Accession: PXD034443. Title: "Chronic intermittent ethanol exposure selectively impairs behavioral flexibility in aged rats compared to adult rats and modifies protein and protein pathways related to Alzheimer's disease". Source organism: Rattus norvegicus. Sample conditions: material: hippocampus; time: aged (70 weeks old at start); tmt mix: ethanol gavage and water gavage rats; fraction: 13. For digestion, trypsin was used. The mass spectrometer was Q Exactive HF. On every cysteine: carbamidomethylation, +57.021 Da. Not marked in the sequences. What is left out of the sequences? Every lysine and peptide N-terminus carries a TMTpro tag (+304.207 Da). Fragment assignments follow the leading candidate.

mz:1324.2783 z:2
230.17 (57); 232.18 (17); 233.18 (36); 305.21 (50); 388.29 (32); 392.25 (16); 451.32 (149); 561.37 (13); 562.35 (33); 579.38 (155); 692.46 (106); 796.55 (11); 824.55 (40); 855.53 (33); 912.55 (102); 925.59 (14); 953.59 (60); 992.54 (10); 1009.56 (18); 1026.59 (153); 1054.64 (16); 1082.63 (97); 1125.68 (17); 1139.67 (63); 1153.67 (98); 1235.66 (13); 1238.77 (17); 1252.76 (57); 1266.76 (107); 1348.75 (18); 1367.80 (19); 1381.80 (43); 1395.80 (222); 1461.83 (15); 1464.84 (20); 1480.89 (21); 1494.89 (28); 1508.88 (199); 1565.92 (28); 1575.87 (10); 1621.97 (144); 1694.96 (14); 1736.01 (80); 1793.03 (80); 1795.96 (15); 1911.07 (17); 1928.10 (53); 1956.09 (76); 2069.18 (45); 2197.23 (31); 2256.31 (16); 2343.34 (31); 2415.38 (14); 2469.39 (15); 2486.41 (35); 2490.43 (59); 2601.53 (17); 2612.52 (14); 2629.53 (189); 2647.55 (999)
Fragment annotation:
305.21 intact tag
392.25 b1
451.32 y1
561.37 y2-H2O
562.35 y2-NH3
579.38 y2
692.46 y3
796.55 a2
824.55 b2
855.53 y4
912.55 y5
925.59 a3
953.59 b3
1009.56 y6-NH3
1026.59 y6
1054.64 a4
1082.63 b4
1125.68 a5
1139.67 y7
1153.67 b5
1252.76 y8
1266.76 b6
1367.80 a7
1381.80 y9
1395.80 b7
1480.89 a8
1494.89 y10
1508.88 b8
1565.92 y11
1621.97 b9
1694.96 y12
1736.01 b10
1793.03 b11
1928.10 a12
1956.09 b12
2069.18 b13
2197.23 b14
2256.31 y14
2647.55 prec
Proposed sequence: SKEEALELINGYIQK, almost certain
Modifications: only the fixed ones
Formula: C101[13C]21H202N22[15N]6O35
Share of listed intensity explained: 84%
Cleavages seen: 14 of 14
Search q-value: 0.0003
Protein: Peptidyl-prolyl cis-trans isomerase (Pin1, B0BNL2)
Precursor neutral mass: 2646.542 Da
Stretches of unproven order: none